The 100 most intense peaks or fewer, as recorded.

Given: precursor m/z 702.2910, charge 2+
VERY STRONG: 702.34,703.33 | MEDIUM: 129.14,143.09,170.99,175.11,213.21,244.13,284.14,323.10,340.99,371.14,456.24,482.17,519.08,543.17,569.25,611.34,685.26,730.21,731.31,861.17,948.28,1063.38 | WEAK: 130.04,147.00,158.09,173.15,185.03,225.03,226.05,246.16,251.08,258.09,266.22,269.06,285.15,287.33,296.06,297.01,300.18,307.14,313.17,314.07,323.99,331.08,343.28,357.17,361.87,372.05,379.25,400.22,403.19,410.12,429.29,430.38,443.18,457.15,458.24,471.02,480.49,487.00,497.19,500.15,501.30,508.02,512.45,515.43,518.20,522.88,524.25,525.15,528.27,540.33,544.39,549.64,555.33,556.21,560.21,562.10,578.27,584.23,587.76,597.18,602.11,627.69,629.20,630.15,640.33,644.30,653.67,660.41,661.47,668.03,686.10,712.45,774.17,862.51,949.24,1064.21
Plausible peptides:
* [-17.0265]-QTQDSMTEESHK | almost certain
Formula: C55H86N16O25S | Theoretical neutral mass: 1402.5671 Da | Precursor error: +0.3 ppm | Share of listed intensity explained: 21% | Bonds covered: 10 of 11 | Protein's organism: Rattus norvegicus | Order not shown by the fragments: Q1-T2
Marked peaks: 730.21: y6 | 323.10: b3-H2O | 861.17: y7 | 371.14: y3 | 456.24: b4 | 948.28: y8 | 340.99: b3 | 543.17: b5 | 1063.38: y9 | 213.21: b2 | 284.14: y2 | 147.00: y1 | 949.24: y8 13C | 185.03: a2 | 500.15: y4 | 313.17: a3 | 629.20: y5 | 525.15: b5-H2O | 1064.21: y9 13C | 457.15: b4 13C | 266.22: y2-H2O

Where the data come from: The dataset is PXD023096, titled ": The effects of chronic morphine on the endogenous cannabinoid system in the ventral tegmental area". The sample is from Rattus norvegicus. Experimental condition: strain: Sprague Dawley; material: ventral tegmental area tissue; extract: RIPA lysate, SDS-PAGE in-gel trypsin digest. Instrument = Orbitrap Fusion Lumos. Expect fragment mass errors of up to 0.5 m/z.